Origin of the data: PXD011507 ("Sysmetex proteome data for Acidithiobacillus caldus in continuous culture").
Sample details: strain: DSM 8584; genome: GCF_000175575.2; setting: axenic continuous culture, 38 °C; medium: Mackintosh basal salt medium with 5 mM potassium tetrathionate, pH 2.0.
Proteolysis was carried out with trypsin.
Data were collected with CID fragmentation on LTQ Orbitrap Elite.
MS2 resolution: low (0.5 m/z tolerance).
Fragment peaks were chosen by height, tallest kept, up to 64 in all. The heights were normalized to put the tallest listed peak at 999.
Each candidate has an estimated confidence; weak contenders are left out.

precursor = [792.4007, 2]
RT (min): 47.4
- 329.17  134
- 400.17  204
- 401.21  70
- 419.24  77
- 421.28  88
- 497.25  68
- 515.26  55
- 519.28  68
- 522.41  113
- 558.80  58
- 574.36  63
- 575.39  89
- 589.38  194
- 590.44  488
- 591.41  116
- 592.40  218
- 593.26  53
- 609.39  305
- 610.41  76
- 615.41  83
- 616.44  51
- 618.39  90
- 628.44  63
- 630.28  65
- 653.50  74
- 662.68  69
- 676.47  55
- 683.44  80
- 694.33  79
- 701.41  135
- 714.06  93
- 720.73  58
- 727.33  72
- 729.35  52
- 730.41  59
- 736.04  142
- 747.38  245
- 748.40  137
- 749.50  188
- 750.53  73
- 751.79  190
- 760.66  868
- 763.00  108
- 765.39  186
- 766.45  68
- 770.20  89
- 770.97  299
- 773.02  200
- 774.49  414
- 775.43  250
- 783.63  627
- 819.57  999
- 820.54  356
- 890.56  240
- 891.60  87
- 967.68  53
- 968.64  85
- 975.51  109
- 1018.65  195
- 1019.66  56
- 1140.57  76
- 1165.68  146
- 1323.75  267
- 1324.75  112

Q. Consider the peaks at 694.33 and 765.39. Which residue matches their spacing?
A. The distance between the peaks is 71.06, which fits the residue mass of alanine (A), 71.04.

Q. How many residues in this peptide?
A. Peptide length = 14 residues.

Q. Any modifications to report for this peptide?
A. Yes, namely oxidation on M2 and oxidation on M5.

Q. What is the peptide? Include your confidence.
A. LM(ox)GTM(ox)QAPISTFVR, 0.99

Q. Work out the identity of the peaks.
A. 421.28 -> y3; 522.41 -> y4; 609.39 -> y5; 819.57 -> y7; 890.56 -> y8; 1018.65 -> y9; 1165.68 -> y10; 1323.75 -> y12; 736.04 -> y13++; 419.24 -> b4; 694.33 -> b6; 765.39 -> b7; 975.51 -> b9; 592.40 -> y5-NH3; 574.36 -> y10-H2O++; 653.50 -> y12-H2O++; 676.47 -> b6-H2O; 747.38 -> b7-H2O; 783.63 -> precursor-H2O++; 593.26 -> y5-NH3 isotope; 610.41 -> y5 isotope; 766.45 -> b7 isotope; 820.54 -> y7 isotope; 891.60 -> y8 isotope; 1019.66 -> y9 isotope; 1324.75 -> y12 isotope

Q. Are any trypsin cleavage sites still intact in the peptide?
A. None were missed.

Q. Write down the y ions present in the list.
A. y3, y4, y5, y7, y8, y9, y10, y12 and y13.

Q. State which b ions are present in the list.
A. b4, b6, b7 and b9.

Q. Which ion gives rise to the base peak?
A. m/z 819.57 corresponds to y7, i.e. the last 7 residues (PISTFVR), charge 1+.